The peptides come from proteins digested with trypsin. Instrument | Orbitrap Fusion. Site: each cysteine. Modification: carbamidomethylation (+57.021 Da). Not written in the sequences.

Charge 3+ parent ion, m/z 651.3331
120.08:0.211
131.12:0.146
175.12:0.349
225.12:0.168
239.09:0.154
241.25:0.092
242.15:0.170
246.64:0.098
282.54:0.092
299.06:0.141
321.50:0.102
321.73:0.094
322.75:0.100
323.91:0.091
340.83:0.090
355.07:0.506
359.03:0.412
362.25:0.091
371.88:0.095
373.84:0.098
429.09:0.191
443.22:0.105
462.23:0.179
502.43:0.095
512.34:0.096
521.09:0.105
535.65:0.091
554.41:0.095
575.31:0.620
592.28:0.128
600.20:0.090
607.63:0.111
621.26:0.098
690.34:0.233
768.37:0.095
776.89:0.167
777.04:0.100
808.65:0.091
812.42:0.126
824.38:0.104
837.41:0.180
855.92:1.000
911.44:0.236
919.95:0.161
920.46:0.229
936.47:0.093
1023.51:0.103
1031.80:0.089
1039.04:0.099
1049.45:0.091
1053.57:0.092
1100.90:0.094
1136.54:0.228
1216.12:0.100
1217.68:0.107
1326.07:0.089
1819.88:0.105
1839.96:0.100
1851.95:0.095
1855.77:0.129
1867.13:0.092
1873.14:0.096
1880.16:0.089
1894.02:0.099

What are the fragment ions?
120.08 imm(F), 175.12 y1, 225.12 b2-NH3, 242.15 b2, 462.23 y4, 575.31 y5, 690.34 y6, 768.37 y13-NH3^2, 776.89 y13^2, 837.41 y7, 855.92 y15^2, 911.44 y16-NH3^2, 919.95 y16^2, 920.46 y16^2 13C, 936.47 y8, 1023.51 y9

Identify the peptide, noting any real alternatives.
- IQSAPRFESVFDLATDR	confident